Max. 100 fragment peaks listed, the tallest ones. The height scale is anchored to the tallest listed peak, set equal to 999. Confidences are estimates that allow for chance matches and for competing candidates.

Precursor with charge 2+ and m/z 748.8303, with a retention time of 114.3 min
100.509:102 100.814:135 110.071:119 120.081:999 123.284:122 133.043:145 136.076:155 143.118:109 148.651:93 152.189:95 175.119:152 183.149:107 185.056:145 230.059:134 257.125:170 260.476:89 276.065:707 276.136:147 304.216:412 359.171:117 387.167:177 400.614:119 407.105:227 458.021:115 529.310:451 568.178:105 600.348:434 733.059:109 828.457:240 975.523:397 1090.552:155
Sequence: C[+57.0215]DMDFDIAGPSIR (99%)
Mods: carbamidomethylation on C1; Chemical formula: C62H97N17O22S2; Mass error: +1.7 ppm; Bond coverage: 7 of 12; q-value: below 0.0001; From protein: Non-selective voltage-gated ion channel VDAC1 (VDAC1, P21796); Location: 127-139; Specificity: one end was not made by the enzyme
Fragment ions:
| m/z | ion |
|---|---|
| 120.081 | immonium F |
| 133.043 | a1 |
| 175.119 | y1 |
| 276.065 | b2 |
| 407.105 | b3 |
| 529.310 | y5 |
| 600.348 | y6 |
| 828.457 | y8 |
| 975.523 | y9 |
| 1090.552 | y10 |

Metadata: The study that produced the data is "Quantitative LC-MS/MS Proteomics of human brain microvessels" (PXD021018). The origin of the sample is Homo sapiens. Conditions of this sample: material: brain microvessels; extract: tryptic peptides (FASP). The enzyme used for digestion was trypsin. The instrument was Q Exactive HF, and the fragmentation method was HCD.